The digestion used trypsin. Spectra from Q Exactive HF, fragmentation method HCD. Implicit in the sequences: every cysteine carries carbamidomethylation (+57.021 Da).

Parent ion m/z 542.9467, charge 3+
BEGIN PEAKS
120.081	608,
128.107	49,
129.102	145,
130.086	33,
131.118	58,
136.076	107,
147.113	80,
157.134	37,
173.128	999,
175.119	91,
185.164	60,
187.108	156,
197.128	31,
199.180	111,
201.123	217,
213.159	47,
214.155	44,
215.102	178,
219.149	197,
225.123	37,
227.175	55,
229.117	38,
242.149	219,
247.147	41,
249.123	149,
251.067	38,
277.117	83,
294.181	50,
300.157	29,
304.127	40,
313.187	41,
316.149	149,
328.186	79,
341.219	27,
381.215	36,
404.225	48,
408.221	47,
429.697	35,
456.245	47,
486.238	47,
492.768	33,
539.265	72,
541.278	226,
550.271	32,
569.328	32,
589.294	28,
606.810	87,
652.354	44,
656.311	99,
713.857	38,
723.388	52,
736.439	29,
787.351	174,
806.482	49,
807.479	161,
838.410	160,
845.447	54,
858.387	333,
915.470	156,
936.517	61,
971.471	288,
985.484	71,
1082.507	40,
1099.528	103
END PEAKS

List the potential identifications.
SIDVLQLAMDHTQR
Chance of being right: 99%

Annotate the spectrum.
173.128 (a2); 175.119 (y1); 185.164 (VL-CO internal); 187.108 (DV-CO internal); 201.123 (b2); 213.159 (VL internal); 214.155 (LQ-CO internal); 215.102 (DV internal); 229.117 (ID internal); 242.149 (LQ internal); 313.187 (QLA internal); 316.149 (b3); 328.186 (IDV internal); 341.219 (VLQ internal); 404.225 (y3); 429.697 (y7²⁺); 456.245 (DVLQ internal); 486.238 (y8²⁺); 541.278 (y4); 550.271 (y9²⁺); 606.810 (y10²⁺); 656.311 (y5); 713.857 (y12²⁺); 787.351 (y6); 858.387 (y7); 971.471 (y8); 1082.507 (y9-NH3); 1099.528 (y9)
Probable second peptide in the scan: VFDAIMNFK [z=2] - 147.113 (y1); 294.181 (y2); 408.221 (y3); 539.265 (y4); 723.388 (y6); 838.410 (y7); 985.484 (y8)